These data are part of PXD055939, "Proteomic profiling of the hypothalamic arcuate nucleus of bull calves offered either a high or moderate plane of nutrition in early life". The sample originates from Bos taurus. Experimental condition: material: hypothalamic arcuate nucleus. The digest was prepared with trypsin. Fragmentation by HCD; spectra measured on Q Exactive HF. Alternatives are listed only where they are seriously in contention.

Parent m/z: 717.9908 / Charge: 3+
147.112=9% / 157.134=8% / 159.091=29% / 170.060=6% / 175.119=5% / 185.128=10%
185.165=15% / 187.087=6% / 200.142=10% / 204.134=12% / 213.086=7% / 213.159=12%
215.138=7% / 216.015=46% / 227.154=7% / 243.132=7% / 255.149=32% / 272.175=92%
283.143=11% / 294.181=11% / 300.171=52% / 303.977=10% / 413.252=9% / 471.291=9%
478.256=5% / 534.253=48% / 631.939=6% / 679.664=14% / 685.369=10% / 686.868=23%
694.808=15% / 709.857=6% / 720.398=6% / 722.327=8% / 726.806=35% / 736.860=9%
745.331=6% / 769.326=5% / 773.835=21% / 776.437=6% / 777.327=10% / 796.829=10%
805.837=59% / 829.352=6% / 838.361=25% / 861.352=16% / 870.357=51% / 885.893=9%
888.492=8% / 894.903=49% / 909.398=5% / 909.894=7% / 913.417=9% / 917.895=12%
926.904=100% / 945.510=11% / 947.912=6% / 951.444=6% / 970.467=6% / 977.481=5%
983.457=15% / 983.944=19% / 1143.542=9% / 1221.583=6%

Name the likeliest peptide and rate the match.
WLLEGTPSSASEGDEDM(ox)RR
Est. probability: 99%

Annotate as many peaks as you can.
[(926.904, "y17(2+)"), (272.175, "a2"), (805.837, "y15(2+)"), (300.171, "b2"), (870.357, "y16(2+)"), (894.903, "y17-64(2+)"), (726.806, "y13(2+)"), (159.091, "immonium W"), (838.361, "y16-64(2+)"), (773.835, "y15-64(2+)"), (861.352, "y16-18(2+)"), (983.457, "y18(2+)"), (694.808, "y13-64(2+)"), (917.895, "y17-18(2+)"), (796.829, "y15-18(2+)"), (777.327, "y14(2+)"), (413.252, "b3"), (722.327, "y5"), (243.132, "internal LE"), (215.138, "internal LE-28"), (951.444, "y18-64(2+)"), (745.331, "y14-64(2+)"), (175.119, "y1"), (478.256, "y3")]

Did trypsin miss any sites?
Cleavage was missed after R18, for a total of 1.

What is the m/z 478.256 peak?
The ion y3 accounts for m/z 478.256: the last 3 residues (MRR), charge 1+.